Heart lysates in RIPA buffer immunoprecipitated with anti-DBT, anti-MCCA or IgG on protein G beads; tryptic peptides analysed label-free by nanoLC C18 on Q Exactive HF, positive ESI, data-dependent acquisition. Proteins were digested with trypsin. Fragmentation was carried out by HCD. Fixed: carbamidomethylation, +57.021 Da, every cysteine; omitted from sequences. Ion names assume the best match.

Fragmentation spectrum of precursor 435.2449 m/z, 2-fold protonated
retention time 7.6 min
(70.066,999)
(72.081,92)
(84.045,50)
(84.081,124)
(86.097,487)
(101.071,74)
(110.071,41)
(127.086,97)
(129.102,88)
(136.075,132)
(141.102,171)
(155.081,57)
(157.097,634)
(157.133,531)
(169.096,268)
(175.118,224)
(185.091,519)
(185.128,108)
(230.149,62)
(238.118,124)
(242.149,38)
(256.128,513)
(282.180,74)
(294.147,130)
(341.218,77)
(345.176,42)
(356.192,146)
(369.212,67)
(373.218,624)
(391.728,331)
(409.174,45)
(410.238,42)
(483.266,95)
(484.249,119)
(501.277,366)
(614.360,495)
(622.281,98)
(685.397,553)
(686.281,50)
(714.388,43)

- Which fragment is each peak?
  y1+ +R = 175.118; y3+ +PT = 373.218; y4+ +Q = 501.277; y5+ +L = 614.360; y6+ +A = 685.397; y7++ +P = 391.728; b2+ +SP = 185.091; b3+ +A = 256.128; b4+ +L = 369.212; y3-NH3+ = 356.192; y4-H2O+ = 483.266; y4-NH3+ = 484.249; b3-H2O+ = 238.118; a2+ = 157.097; a4+ = 341.218; int. PA-CO = 141.102; int. AL-CO = 157.133; int. PA = 169.096; int. AL = 185.128; int. LQ = 242.149; int. PAL = 282.180; int. PALQ = 410.238; imm. P = 70.066; imm. Q-NH3 = 84.045; imm. L/I = 86.097; imm. Q = 101.071

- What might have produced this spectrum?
  SPALQPTR
Reliability: confident
Also possible: none

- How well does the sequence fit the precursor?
  Error in ppm: -1.6 (calculated m/z 435.2456).